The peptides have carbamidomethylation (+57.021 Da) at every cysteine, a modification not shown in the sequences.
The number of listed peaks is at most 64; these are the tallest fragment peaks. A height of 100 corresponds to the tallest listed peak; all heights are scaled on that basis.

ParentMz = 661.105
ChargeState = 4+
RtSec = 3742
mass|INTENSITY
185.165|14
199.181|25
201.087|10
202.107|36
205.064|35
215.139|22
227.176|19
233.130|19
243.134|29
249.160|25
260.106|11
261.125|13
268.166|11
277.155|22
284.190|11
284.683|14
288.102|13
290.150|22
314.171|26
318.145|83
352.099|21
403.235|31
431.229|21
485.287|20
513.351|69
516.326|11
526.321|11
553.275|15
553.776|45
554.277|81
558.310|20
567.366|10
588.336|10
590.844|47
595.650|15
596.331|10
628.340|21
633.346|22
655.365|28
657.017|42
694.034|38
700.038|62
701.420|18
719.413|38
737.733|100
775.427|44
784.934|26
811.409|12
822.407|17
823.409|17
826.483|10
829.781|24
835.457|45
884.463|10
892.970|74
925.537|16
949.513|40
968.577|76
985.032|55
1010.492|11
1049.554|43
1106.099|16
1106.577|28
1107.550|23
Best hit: GPYLLEALDTMKEPTRPTDKPLR
Confidence: high
Modified residues: none
Formula: C117H193N31O36S
Calculated monoisotopic mass: 2640.3945 Da
Share of listed intensity explained: 61%
Protein: Elongation factor 1-alpha (EEF1A2, D7FZS6)
Protein positions: 213-235
Taxon: Ectocarpus siliculosus
Measured neutral mass: 2640.391 Da
Order not fixed by the main ion series: G1-P2, P14-R16, P17-D19, K20-R23
Fragment assignments: y19 3+ 737.733 | b3 318.145 | y15 2+ 892.970 | y4 513.351 | y18 3+ 700.038 | y17 2+ 985.032 | y10 2+ 590.844 | y14 2+ 835.457 | y20 3+ 775.427 | y18 2+ 1049.554 | y16 2+ 949.513 | y12 2+ 719.413 | a4 403.235 | internal LE 243.134 | y11 2+ 655.365 | internal LEA 314.171 | y13 2+ 784.934 | internal YL-CO 249.160 | internal LL-CO 199.181 | y21 3+ 829.781 | a3 290.150 | y16 3+ 633.346 | internal YL 277.155 | internal LE-CO 215.139 | b4 431.229 | internal LL 227.176 | internal PY-CO 233.130 | y19 2+ 1106.099 | y15 3+ 595.650 | internal PY 261.125 | internal EA 201.087 | y15-NH3 2+ 884.463 | y7 826.483

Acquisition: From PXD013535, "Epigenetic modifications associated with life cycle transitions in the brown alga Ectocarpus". The sample originates from Ectocarpus siliculosus. The proteins had been digested by trypsin. Instrument = Q Exactive HF-X; fragmentation = HCD.